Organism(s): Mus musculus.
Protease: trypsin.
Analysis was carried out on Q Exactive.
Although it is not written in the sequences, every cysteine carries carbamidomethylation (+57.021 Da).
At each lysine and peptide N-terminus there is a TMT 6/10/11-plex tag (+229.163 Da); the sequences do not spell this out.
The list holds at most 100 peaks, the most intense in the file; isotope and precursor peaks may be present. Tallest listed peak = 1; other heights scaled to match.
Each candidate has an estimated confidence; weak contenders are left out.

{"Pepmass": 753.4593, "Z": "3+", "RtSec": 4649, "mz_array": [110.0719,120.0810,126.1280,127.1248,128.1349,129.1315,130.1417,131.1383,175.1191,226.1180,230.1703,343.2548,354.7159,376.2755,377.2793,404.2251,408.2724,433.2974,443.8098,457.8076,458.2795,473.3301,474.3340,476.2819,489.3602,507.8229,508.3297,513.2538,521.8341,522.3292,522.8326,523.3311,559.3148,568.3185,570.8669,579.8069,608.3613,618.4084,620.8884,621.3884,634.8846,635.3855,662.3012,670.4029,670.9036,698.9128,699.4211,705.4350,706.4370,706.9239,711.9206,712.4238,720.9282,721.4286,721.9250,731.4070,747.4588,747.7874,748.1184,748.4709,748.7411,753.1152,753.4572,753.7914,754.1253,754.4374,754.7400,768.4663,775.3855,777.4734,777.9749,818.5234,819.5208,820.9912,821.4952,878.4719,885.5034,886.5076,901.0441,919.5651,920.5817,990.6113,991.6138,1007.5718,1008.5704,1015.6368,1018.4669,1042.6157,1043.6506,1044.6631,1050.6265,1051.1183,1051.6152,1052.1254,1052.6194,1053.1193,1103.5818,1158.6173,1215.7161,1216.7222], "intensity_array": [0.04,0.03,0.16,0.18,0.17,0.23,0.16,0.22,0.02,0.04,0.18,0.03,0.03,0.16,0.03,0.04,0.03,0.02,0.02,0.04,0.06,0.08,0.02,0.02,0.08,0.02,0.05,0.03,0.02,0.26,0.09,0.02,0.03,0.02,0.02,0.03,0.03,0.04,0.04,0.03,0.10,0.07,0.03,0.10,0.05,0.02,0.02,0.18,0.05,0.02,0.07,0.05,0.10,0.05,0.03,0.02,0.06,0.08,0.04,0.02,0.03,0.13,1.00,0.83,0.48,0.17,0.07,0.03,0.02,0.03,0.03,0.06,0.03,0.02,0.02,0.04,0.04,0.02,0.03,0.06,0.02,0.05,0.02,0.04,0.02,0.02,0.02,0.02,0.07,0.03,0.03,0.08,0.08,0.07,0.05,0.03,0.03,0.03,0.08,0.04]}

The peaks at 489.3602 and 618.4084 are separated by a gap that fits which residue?
The residue matching the gap of 129.0482 is glutamate (E), residue mass 129.0426.

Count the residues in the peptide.
It has 14 residues.

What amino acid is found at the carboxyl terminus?
Lysine, written K.

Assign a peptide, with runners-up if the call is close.
* LDKVEPQATISEIK - near certain, 99%

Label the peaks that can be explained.
* 126.1280 = tag reporter
* 127.1248 = tag reporter
* 128.1349 = tag reporter
* 129.1315 = tag reporter
* 130.1417 = tag reporter
* 131.1383 = tag reporter
* 226.1180 = int. PQ
* 230.1703 = intact tag
* 343.2548 = b1+
* 376.2755 = y1+
* 377.2793 = y1+ isotope
* 408.2724 = b3++
* 457.8076 = b4++
* 458.2795 = b2+
* 489.3602 = y2+
* 522.3292 = b5++
* 522.8326 = b5++ isotope
* 523.3311 = b5++ 2nd isotope
* 608.3613 = y9++
* 618.4084 = y3+
* 634.8846 = b7++
* 635.3855 = b7++ isotope
* 670.4029 = b8++
* 670.9036 = b8++ isotope
* 705.4350 = y4+
* 706.4370 = y4+ isotope
* 711.9206 = b9-H2O++
* 712.4238 = b9-H2O++ isotope
* 720.9282 = b9++
* 721.4286 = b9++ isotope
* 721.9250 = b9++ 2nd isotope
* 747.4588 = prec-H2O+++
* 747.7874 = prec-H2O+++ isotope
* 748.1184 = prec-H2O+++ 2nd isotope
* 753.4572 = prec+++
* 753.7914 = prec+++ isotope
* 754.1253 = prec+++ 2nd isotope
* 768.4663 = b10-H2O++
* 777.4734 = b10++
* 777.9749 = b10++ isotope
* 818.5234 = y5+
* 819.5208 = y5+ isotope
* 820.9912 = b11++
* 821.4952 = b11++ isotope
* 885.5034 = b12++
* 901.0441 = y12++
* 919.5651 = y6+
* 990.6113 = y7+
* 991.6138 = y7+ isotope
* 1043.6506 = b5+
* 1044.6631 = b5+ isotope
* 1215.7161 = y9+
* 1216.7222 = y9+ isotope

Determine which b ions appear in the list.
b1, b2, b3, b4, b5, b7, b8, b9, b10, b11 and b12.

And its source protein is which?
Very-long-chain enoyl-CoA reductase (Tecr, Q9CY27), residues 20 to 33.